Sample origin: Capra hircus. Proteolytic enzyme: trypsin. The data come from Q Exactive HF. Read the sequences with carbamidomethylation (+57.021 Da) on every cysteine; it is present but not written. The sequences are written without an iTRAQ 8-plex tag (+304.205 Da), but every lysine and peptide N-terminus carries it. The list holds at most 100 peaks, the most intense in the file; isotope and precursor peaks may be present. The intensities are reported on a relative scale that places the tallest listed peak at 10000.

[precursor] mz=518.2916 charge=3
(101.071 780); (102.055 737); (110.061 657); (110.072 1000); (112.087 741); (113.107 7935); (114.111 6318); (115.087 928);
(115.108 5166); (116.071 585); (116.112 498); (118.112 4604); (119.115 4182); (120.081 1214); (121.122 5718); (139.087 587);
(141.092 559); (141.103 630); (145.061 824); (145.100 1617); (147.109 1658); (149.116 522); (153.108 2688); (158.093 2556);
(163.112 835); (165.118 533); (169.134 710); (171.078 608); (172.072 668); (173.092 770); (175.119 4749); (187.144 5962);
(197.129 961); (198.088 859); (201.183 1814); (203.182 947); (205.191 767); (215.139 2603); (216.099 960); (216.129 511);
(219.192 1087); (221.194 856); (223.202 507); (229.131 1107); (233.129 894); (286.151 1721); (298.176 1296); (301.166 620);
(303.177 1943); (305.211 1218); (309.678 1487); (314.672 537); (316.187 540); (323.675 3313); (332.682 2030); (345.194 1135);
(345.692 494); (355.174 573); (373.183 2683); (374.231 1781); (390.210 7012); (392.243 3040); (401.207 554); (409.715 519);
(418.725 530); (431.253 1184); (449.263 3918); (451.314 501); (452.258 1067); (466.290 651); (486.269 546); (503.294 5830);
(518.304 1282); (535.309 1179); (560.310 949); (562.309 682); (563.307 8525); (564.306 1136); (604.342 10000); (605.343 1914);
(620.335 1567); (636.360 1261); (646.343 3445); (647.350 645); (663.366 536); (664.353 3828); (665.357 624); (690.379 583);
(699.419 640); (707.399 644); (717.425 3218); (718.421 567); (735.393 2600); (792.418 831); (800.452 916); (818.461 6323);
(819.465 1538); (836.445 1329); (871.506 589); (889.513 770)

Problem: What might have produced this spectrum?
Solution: SGNTATLTISGAR, probability 0.99

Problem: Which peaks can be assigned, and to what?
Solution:
* 112.09 = R-NH3 immonium
* 113.11 = tag reporter
* 114.11 = tag reporter
* 115.11 = tag reporter
* 116.11 = tag reporter
* 118.11 = tag reporter
* 119.12 = tag reporter
* 121.12 = tag reporter
* 145.06 = int. SG
* 158.09 = y1-NH3
* 172.07 = int. GN
* 173.09 = int. TA
* 175.12 = y1
* 187.14 = int. TL-CO
* 197.13 = int. TL-H2O
* 198.09 = int. NT-H2O
* 215.14 = int. TL
* 216.10 = int. NT
* 229.13 = y2-NH3
* 286.15 = y3-NH3
* 298.18 = int. TLT-H2O
* 303.18 = y3
* 305.21 = whole tag
* 316.19 = int. TLT
* 373.18 = y4-NH3
* 390.21 = y4
* 392.24 = b1
* 431.25 = b2-H2O
* 449.26 = b2
* 486.27 = y5-NH3
* 503.29 = y5
* 535.31 = a3
* 563.31 = b3
* 564.31 = b3 iso1
* 604.34 = y6
* 605.34 = y6 iso1
* 636.36 = a4
* 646.34 = b4-H2O
* 647.35 = b4-H2O iso1
* 664.35 = b4
* 665.36 = b4 iso1
* 699.42 = y7-H2O
* 707.40 = a5
* 717.43 = y7
* 718.42 = y7 iso1
* 735.39 = b5
* 800.45 = y8-H2O
* 818.46 = y8
* 819.47 = y8 iso1
* 836.45 = b6
* 871.51 = y9-H2O
* 889.51 = y9

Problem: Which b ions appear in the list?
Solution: b1, b2, b3, b4, b5 and b6.

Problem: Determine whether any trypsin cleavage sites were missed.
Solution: No, none.

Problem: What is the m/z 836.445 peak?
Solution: Peak at m/z 836.445, assigned b6: the first 6 residues (SGNTAT), charge 1+.

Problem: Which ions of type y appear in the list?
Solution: y1, y3, y4, y5, y6, y7, y8 and y9.